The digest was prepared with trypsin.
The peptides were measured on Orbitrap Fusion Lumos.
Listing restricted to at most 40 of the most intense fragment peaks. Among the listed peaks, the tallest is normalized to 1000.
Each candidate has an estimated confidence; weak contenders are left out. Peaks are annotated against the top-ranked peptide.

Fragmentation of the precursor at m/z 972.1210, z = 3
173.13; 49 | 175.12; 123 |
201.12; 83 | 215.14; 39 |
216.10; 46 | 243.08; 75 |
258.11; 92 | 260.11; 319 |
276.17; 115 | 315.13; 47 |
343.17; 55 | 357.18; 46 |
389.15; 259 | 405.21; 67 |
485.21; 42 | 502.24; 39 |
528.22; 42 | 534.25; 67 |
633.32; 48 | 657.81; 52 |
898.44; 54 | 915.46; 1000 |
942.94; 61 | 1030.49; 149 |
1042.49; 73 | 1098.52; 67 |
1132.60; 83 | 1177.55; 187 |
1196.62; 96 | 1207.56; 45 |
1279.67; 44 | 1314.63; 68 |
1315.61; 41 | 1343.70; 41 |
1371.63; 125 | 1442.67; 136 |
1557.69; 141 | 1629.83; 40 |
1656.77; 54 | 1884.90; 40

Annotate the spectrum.
y1 175.12 | y2 276.17 | y3 405.21 | y4 534.25 | y5 633.32 | y8 915.46 | y9 1030.49 | y10 1177.55 | y11 1314.63 | y11^2 657.81 | y12 1371.63 | y13 1442.67 | y14 1557.69 | y15 1656.77 | y17 1884.90 | y19^2 1042.49 | b2 260.11 | b3 389.15 | b17^2 942.94 | y8-17 898.44 | b2-17 243.08 | b4-17 485.21 | internal-SQ 216.10 | internal-QE 258.11 | internal-AQD 315.13 | internal-ELN 357.18

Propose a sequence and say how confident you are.
MQELNSQAQDLVDAGHFDPNAVEETR (confidence 99%)

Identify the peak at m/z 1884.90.
You are looking at y17 at m/z 1884.90, which corresponds to the last 17 residues (DLVDAGHFDPNAVEETR), charge 1+.

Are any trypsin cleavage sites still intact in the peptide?
There are none.

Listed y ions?
y1, y2, y3, y4, y5, y8, y9, y10, y11, y12, y13, y14, y15, y17 and y19.